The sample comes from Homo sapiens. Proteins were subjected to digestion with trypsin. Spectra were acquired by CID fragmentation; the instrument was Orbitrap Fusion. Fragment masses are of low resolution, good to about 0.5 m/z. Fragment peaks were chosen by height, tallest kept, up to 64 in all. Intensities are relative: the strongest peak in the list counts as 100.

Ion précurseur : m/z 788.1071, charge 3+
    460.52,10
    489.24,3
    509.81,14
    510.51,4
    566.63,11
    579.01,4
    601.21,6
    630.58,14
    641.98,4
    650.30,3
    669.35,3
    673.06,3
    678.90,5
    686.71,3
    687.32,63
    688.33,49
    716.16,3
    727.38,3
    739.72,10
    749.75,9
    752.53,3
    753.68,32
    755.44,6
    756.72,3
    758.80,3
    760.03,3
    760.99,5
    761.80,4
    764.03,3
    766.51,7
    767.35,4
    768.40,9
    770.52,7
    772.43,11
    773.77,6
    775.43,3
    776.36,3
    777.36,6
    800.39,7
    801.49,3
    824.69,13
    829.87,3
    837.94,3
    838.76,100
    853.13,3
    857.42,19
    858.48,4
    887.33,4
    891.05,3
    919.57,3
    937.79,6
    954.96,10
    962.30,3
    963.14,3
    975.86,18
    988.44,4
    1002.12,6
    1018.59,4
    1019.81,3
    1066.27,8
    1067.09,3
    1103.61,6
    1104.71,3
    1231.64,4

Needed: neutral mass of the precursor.
The neutral mass is 2361.299 Da, from (m/z − 1.00728) × 3.

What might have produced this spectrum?
[TMT6plex]-LHVAVK[Acetyl]VLQDMGLPTGAEGR
How sure: firm, 99%

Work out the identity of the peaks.
460.52 = b6^2+; 489.24 = y5; 509.81 = b7^2+; 566.63 = b8^2+; 630.58 = b9^2+; 669.35 = y7-H2O; 687.32 = y7; 753.68 = b11^2+; 800.39 = y8; 801.49 = y8 isotope; 838.76 = b13^2+; 857.42 = y9; 858.48 = y9 isotope; 919.57 = b6; 988.44 = y10; 1018.59 = b7; 1066.27 = b18^2+; 1231.64 = y12

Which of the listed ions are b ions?
b6, b7, b8, b9, b11, b13 and b18.